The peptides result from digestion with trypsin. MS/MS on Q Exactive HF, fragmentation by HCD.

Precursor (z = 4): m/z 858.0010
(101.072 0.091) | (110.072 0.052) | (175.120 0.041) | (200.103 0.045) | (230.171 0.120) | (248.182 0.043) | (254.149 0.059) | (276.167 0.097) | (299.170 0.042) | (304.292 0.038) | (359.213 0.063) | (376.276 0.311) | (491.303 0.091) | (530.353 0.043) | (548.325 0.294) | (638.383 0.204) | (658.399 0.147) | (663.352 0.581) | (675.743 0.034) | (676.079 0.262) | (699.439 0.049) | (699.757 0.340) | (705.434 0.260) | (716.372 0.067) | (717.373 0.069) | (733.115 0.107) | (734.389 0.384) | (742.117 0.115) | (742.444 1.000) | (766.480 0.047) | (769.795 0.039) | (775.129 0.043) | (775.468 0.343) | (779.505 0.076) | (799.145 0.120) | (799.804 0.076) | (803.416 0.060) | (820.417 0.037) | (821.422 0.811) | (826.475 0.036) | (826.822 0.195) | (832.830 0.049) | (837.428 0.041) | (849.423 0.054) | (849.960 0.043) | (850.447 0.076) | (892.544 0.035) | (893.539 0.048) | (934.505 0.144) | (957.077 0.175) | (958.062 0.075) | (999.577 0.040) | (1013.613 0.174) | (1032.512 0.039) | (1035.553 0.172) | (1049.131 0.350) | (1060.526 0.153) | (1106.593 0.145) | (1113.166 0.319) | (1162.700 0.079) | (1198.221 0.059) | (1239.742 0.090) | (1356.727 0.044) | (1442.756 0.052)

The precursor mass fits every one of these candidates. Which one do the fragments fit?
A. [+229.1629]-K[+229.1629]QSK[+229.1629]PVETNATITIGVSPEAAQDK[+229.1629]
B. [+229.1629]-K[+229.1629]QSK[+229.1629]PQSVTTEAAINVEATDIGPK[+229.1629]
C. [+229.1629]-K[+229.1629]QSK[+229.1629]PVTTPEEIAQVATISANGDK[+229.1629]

C fits best. Matched b and y fragment ions: 2 for A, 4 for B and 18 for C.

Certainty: firm, 99%
Peak labels: 376.276 -> y1 | 491.303 -> y2 | 548.325 -> y3 | 779.505 -> b8(2+) | 892.544 -> b10(2+) | 957.077 -> b11(2+) | 638.383 -> b11(3+) | 1013.613 -> b12(2+) | 676.079 -> b12(3+) | 1049.131 -> b13(2+) | 699.757 -> b13(3+) | 1113.166 -> b14(2+) | 742.444 -> b14(3+) | 1162.700 -> b15(2+) | 775.468 -> b15(3+) | 1198.221 -> b16(2+) | 799.145 -> b16(3+) | 832.830 -> b17(3+) | 803.416 -> y6-NH3 | 1239.742 -> b17-H2O(2+) | 200.103 -> internal-AQ | 299.170 -> internal-AQV | 101.072 -> imm(Q) | 230.171 -> tag ion